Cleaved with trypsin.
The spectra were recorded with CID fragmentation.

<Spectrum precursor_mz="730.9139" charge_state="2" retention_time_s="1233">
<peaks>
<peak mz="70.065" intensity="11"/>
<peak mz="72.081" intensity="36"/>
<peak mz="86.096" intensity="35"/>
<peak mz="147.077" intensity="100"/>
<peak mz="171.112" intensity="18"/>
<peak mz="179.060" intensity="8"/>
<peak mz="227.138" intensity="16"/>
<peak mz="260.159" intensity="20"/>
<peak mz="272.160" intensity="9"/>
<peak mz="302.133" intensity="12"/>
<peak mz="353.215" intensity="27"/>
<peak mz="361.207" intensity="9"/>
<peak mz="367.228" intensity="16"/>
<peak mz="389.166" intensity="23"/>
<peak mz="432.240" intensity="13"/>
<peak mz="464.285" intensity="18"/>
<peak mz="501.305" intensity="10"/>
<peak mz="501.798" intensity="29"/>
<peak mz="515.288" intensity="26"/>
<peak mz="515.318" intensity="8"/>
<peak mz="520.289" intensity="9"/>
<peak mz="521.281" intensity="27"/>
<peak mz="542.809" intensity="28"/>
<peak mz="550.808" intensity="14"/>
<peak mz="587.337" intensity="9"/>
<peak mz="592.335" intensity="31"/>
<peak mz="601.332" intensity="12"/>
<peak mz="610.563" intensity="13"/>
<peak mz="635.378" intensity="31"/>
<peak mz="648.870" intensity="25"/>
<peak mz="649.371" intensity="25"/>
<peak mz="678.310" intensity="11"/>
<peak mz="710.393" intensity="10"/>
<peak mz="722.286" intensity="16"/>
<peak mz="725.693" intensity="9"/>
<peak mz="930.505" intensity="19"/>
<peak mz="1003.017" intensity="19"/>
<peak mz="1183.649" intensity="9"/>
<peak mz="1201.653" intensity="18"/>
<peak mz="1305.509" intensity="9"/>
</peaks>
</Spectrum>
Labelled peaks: [(147.077, "y1"), (72.081, "immonium V"), (86.096, "immonium L/I"), (592.335, "b12-18^2"), (521.281, "b5"), (515.288, "b10^2"), (649.371, "b13-17^2"), (648.870, "b13-18^2"), (260.159, "y2"), (930.505, "b9"), (1201.653, "b12"), (171.112, "int VA"), (550.808, "b11^2"), (432.240, "y4"), (601.332, "b12^2"), (70.065, "immonium P"), (1183.649, "b12-18"), (272.160, "int VAT"), (361.207, "y3")]
Assignment: VNAHVPVNVVATIQ (high)
Modifications: none
Precursor error: -1.0 ppm
Bonds covered: 6 of 13
Neutral mass: 1459.813 Da